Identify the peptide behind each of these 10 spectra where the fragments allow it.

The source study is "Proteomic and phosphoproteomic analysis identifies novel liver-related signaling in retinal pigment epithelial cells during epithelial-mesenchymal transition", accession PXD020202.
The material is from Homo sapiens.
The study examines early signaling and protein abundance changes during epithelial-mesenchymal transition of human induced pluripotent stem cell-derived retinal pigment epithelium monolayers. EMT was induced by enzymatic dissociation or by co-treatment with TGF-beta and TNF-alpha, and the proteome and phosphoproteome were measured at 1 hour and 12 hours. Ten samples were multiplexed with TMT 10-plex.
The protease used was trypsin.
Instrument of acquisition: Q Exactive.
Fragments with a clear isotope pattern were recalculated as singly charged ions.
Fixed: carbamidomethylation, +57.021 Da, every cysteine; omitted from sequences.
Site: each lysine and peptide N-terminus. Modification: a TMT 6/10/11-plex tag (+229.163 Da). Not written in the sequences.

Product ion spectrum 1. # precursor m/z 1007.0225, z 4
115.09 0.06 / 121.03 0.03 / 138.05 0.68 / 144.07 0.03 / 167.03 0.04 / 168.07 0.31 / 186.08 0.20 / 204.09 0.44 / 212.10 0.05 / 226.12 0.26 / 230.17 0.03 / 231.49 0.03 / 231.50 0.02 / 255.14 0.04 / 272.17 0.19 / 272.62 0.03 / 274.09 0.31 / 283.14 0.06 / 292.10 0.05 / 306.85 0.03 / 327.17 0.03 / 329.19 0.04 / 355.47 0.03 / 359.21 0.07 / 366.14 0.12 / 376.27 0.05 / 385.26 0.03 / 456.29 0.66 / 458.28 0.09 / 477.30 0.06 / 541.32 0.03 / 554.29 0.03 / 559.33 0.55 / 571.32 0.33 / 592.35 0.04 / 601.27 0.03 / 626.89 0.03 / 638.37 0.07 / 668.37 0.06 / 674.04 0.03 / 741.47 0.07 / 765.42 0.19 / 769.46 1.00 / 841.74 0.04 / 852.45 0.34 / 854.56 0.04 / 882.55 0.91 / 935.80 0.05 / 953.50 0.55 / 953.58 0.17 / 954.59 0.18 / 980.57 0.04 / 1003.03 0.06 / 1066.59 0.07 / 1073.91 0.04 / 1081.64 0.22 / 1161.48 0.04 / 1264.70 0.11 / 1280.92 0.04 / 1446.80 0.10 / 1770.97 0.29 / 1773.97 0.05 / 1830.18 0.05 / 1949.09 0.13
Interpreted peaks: b5 769.46; b6 882.55; y4 456.29; y9 953.50; b3 559.33; y8 852.45; y5 571.32; y17-H2O 1770.97; int. PQ 226.12; b8 1081.64; y7 765.42; y2 272.17; b7 iso1 954.59; b7 953.58; y12 1264.70; y14-H2O 1446.80; b2 458.28; y10 1066.59; b4-H2O 638.37; a5 741.47; b1 359.21; int. GPQ 283.14; y6 668.37; y2-NH3 255.14; a6 854.56; b3-H2O 541.32; y5-NH3 554.29; int. PQT 327.17; y3 385.26; tag ion 230.17
Candidates, best first:
  EVTPILAQT(+79.97)QSSGPQTSTTPQVLSPTITSPPN(+0.98)ALPR [0.90]
Theoretical neutral mass: 4024.0609 Da
Bond coverage: 17 of 35
From protein: Cell division cycle protein 27 homolog (CDC27, P30260)
Protein positions: 341-376

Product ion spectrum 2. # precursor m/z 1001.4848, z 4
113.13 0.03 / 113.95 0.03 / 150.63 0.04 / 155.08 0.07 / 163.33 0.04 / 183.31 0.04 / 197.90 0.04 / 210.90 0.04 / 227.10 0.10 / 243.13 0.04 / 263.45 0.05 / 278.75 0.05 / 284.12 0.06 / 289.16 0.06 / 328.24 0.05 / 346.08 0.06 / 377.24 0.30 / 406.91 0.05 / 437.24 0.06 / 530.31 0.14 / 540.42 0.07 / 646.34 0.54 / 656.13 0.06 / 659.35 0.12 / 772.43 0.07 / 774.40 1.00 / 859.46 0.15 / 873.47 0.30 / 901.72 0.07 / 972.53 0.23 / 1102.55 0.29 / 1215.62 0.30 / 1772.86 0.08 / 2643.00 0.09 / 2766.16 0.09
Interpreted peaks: b5 774.40; b4 646.34; b1 377.24; y10 1215.62; b6 873.47; y9 1102.55; b7 972.53; y7 859.46; y4 530.31; y5 659.35; int. PE 227.10; int. PG 155.08; y6 772.43; int. GPE 284.12; y2 289.16; int. EL 243.13
Candidates, best first:
  FPGDQVVNGAGPELSTGPSPGS(+79.97)PTLDIDQSIEQLNR as its M+1 isotope [0.35]
  FPGDQVVNGAGPELSTGPS(+79.97)PGSPTLDIDQSIEQLNR as its M+1 isotope [0.30]
  FPGDQVVNGAGPELS(+79.97)TGPSPGSPTLDIDQSIEQLNR as its M+1 isotope [0.10]
  FPGDQVVNGAGPELSTGPSPGSPT(+79.97)LDIDQSIEQLNR as its M+1 isotope [0.05]

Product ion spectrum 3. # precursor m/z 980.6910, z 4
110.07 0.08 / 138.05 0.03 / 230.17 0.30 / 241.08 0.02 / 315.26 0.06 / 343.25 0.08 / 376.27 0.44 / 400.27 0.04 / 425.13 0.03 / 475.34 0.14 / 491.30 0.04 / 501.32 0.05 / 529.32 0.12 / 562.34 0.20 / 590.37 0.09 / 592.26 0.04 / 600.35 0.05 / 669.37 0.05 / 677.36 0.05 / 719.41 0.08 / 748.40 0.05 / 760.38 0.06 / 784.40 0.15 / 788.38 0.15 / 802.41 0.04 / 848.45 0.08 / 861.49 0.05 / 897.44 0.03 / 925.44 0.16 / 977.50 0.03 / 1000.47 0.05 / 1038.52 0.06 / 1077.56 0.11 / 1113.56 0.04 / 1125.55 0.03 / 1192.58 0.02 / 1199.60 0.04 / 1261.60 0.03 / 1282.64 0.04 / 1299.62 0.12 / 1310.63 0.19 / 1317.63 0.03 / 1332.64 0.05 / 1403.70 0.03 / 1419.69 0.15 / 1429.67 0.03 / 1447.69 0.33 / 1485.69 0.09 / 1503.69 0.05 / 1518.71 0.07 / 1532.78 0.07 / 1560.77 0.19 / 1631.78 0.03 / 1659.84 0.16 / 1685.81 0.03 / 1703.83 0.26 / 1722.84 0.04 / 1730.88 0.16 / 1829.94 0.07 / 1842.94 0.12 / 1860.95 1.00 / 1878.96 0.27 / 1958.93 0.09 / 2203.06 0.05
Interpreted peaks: y1 376.27; tag ion 230.17; y2 475.34; y3 590.37; y4 719.41; H immonium 110.07; y5 848.45; y6 977.50; b12-NH3 1429.67
Candidates, best first:
  CGSGPVHISGQHLVAVEEDAES(+79.97)EDEEEEDVK as its M+1 isotope [0.25]
  CGSGPVHIS(+79.97)GQHLVAVEEDAESEDEEEEDVK as its M+1 isotope [0.15]
  CGS(+79.97)GPVHISGQHLVAVEEDAESEDEEEEDVK as its M+1 isotope [0.10]
  CGS(+79.97)GPVHISGQ(+0.98)HLVAVEEDAESEDEEEEDVK [0.05]

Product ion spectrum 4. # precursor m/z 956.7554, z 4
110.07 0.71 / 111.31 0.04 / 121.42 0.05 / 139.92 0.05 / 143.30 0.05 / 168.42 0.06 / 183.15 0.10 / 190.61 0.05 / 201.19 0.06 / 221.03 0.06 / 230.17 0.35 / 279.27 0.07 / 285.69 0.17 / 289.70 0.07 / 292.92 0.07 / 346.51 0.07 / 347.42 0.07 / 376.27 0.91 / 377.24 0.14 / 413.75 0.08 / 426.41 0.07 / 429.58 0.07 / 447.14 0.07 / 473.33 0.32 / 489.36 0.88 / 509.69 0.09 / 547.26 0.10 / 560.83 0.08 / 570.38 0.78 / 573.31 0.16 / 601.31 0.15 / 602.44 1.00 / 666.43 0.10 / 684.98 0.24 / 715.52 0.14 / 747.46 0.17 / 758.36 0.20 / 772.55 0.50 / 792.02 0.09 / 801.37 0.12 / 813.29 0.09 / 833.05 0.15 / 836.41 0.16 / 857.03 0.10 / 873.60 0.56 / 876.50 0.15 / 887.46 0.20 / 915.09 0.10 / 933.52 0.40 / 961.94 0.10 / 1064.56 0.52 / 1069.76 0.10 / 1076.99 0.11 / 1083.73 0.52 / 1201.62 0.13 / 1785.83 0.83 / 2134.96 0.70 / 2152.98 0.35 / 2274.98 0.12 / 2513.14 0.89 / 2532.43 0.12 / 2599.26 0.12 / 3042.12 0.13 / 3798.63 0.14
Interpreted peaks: y3 602.44; y1 376.27; y2 489.36; b14 1785.83; H immonium 110.07; b17-H2O 2134.96; y6 873.60; b8 1064.56; y8 1083.73; y5 772.55; b7 933.52; b17 2152.98; tag ion 230.17; b5 747.46; b9²⁺ 601.31; b6 876.50; y4 715.52; b1 377.24; b9 1201.62; b17²⁺ 1076.99; b15²⁺ 961.94
Candidates, best first:
  FVSAIEGMHPN(+0.98)QEDHETFVDINPLTGIILK [0.60]
  FVSAIEGMHPNQ(+0.98)EDHETFVDINPLTGIILK [0.30]
From protein: Lysosome membrane protein 2 (SCARB2, Q14108)
Protein positions: 349-378

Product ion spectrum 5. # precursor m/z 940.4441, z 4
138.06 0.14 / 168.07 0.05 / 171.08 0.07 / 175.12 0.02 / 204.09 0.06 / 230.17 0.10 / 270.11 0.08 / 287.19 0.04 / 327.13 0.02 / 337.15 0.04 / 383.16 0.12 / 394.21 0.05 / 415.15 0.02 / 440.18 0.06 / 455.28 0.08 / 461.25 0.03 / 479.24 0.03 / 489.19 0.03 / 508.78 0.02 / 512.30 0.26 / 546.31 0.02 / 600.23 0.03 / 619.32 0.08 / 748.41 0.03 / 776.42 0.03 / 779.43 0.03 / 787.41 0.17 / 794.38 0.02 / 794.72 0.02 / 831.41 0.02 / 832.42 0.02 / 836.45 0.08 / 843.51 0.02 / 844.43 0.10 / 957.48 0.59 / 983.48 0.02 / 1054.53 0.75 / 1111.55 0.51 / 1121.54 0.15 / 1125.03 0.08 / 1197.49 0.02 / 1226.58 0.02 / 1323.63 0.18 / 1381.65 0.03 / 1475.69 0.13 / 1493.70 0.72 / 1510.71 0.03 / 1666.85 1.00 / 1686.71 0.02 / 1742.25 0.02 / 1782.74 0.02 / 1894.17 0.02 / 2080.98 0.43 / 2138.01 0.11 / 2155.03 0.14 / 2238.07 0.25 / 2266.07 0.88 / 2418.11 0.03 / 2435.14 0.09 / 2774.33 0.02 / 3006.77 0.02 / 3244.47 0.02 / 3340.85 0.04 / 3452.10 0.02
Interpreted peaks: none made
Candidates, best first: no peptide assigned

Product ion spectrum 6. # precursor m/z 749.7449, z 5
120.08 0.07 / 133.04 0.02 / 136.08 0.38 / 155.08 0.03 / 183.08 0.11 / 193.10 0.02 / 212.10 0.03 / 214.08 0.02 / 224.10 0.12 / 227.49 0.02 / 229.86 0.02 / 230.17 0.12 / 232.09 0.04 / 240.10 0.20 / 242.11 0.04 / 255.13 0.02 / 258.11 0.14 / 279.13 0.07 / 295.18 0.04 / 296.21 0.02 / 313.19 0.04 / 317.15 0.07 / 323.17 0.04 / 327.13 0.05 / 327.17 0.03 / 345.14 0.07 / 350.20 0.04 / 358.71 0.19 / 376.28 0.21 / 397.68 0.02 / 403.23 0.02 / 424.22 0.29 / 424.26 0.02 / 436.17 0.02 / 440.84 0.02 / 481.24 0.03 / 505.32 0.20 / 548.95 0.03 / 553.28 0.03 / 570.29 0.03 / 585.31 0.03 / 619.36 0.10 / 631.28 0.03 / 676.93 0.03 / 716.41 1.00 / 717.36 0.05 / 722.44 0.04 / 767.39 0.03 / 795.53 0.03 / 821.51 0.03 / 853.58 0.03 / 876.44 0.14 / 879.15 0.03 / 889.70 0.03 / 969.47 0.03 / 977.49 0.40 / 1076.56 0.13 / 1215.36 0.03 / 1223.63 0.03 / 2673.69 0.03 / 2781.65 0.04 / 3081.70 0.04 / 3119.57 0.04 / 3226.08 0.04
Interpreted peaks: none made
Candidates, best first: unassigned

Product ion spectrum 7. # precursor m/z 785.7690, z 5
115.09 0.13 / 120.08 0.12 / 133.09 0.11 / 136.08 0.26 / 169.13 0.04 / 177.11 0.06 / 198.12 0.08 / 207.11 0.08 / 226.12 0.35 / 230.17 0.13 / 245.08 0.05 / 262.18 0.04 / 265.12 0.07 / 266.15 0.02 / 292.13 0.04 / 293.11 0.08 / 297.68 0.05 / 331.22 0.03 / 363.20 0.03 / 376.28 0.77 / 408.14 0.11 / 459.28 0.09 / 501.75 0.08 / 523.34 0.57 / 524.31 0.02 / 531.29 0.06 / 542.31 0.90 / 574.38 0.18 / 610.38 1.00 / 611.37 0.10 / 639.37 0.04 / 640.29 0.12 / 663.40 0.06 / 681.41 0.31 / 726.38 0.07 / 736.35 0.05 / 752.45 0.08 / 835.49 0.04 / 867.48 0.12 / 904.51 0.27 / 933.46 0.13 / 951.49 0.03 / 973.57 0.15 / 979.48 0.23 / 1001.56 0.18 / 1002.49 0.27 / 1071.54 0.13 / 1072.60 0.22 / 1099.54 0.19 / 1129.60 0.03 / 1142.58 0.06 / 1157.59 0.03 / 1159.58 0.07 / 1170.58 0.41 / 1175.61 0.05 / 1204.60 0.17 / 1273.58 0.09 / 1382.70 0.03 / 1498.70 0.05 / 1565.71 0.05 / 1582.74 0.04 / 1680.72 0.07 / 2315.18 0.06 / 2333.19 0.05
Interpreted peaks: y3 610.38; b3-H3PO4 542.31; y1 376.28; y2 523.34; b9-H3PO4 1170.58; int. PQ 226.12; y4 681.41; b7-H3PO4 1002.49; Y immonium 136.08; y7-NH3 979.48; b8-H3PO4 1099.54; tag ion 230.17; b6 933.46; F immonium 120.08; y6 867.48; b3 640.29; int. YED 408.14; b2 459.28; y5 752.45; int. PQ-CO 198.12; int. YE 293.11; y8 1159.58; int. YE-CO 265.12; int. PTEERL 726.38; y4-H2O 663.40; int. ED 245.08; b4-H3PO4 639.37; y2²⁺ 262.18; b6-H3PO4 835.49; b1 331.22; int. PAP 266.15
Candidates, best first:
  TQT(+79.97)PPVS(+79.97)PAPQPTEERLPSS(+79.97)PVYEDAASFK [0.70]
  TQT(+79.97)PPVS(+79.97)PAPQPTEERLPS(+79.97)SPVYEDAASFK [0.15]
  TQT(+79.97)PPVS(+79.97)PAPQPT(+79.97)EERLPSSPVYEDAASFK [0.10]
From protein: Src substrate cortactin (CTTN, Q14247)
Protein positions: 399-428

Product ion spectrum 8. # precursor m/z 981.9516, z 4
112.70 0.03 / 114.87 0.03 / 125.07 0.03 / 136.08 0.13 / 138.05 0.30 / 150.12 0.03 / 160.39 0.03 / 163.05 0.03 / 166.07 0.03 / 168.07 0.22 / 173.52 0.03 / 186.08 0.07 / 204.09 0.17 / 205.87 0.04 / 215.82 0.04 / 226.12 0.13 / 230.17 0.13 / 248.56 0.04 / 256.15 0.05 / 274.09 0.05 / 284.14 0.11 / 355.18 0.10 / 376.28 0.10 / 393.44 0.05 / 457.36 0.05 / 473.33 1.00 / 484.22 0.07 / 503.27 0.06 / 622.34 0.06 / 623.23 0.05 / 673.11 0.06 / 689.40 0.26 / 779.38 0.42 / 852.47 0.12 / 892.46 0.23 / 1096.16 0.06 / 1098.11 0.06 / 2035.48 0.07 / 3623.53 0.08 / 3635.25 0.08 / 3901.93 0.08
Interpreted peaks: y2 473.33; b5 779.38; y4 689.40; b6 892.46; tag ion 230.17; Y immonium 136.08; int. PQ 226.12; y5 852.47; int. PW 284.14; y1 376.28; int. PWA 355.18; int. PWAE 484.22; b3 503.27; int. PW-CO 256.15
Candidates, best first:
  SEGFELY(+79.97)NNSTQN(+0.98)GSPESPQLPWAEYSEPK [0.20]
  SEGFELYNNSTQNGSPES(+79.97)PQLPWAEYSEPK as its M+1 isotope [0.10]
  SEGFELYNNSTQNGS(+79.97)PESPQLPWAEYSEPK as its M+1 isotope [0.10]

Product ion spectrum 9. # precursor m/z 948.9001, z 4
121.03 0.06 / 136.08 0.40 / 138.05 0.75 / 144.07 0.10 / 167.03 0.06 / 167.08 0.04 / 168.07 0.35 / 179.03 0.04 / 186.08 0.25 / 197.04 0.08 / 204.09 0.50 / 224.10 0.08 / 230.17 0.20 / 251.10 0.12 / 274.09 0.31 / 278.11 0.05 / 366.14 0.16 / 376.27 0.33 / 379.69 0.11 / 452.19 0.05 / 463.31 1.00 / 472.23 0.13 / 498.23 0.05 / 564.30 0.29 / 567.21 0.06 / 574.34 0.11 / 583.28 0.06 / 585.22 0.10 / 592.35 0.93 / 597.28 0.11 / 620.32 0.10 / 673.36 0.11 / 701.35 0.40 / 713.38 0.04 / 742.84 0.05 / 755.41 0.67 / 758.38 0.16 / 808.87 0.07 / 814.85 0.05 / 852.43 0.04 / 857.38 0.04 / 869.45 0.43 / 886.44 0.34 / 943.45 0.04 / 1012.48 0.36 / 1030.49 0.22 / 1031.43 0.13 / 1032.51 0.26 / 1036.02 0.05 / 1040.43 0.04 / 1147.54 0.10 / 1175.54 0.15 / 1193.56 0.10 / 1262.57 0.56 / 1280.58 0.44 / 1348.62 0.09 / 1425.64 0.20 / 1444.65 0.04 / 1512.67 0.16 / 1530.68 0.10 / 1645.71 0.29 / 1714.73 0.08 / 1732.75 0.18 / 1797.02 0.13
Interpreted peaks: y2 463.31; y3 592.35; y4 755.41; b10-H2O 1262.57; b10 1280.58; y5 869.45; b4 701.35; Y immonium 136.08; b8-H2O 1012.48; b6 886.44; y1 376.27; b3 564.30; y6 1032.51; b8 1030.49; b11-H2O 1425.64; tag ion 230.17; b12-H2O 1512.67; b5 758.38; b9-H2O 1175.54; b7²⁺ 472.23; int. SY 251.10; b9²⁺ 597.28; y3-H2O 574.34; a4 673.36; b5²⁺ 379.69; y7 1147.54; b12 1530.68; b9 1193.56; y10 1348.62; b14-NH3 1714.73; y14²⁺ 808.87; int. YN 278.11; y5-NH3 852.43; y12-H2O 1444.65; b7 943.45; b14-H2O²⁺ 857.38
Candidates, best first:
  GYNHGQGSYSYSNSYNS(+79.97)PGGGGGSDYNYESK as its M+1 isotope [0.55]
  GYNHGQGSYSYSN(+0.98)S(+79.97)YNSPGGGGGSDYNYESK [0.25]
  GYNHGQGSYSYSNS(+79.97)YNSPGGGGGSDYNYESK as its M+1 isotope [0.15]
From protein: Interleukin enhancer-binding factor 3 (ILF3, Q12906)
Protein positions: 776-806

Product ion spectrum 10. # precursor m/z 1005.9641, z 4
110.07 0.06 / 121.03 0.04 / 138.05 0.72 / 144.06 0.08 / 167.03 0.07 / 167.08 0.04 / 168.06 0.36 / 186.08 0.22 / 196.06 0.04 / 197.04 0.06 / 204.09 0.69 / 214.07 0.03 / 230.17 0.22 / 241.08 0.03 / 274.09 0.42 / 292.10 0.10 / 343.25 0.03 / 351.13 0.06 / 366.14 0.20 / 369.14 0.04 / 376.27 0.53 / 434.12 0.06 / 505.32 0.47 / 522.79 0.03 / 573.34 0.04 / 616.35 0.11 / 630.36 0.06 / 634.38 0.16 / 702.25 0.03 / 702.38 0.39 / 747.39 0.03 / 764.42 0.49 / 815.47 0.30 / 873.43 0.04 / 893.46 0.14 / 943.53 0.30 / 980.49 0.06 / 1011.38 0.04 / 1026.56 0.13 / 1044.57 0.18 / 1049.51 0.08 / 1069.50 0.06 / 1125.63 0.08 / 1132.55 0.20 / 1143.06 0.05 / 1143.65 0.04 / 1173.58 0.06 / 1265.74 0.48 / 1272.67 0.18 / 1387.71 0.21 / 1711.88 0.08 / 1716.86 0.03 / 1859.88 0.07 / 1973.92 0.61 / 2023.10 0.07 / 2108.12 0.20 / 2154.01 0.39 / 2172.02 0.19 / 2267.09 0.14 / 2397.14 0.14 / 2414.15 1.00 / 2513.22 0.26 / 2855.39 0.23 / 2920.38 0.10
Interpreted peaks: y1 376.27; y4 764.42; y2 505.32; b4 702.38; b17-NH3 2154.01; b6 943.53; b5 815.47; tag ion 230.17; b7 1044.57; b9 1272.67; y5 893.46; b18-NH3 2267.09; b7-H2O 1026.56; y3-NH3 616.35; b8-H2O 1125.63; y7-H3PO4 1049.51; H immonium 110.07; y6 980.49; b3 573.34; b8 1143.65; b1 343.25; y4-NH3 747.39
Candidates, best first:
  LTEELQTVENGYHDNPTLEVMETS(+79.97)SEMQEK as its M+1 isotope [0.35]
  LTEELQTVEN(+0.98)GY(+79.97)HDNPTLEVMETSSEMQEK [0.30]
  LTEELQTVENGYHDNPTLEVMET(+79.97)SSEMQEK as its M+1 isotope [0.10]
  LTEELQTVENGY(+79.97)HDNPTLEVMETSSEMQEK as its M+1 isotope [0.10]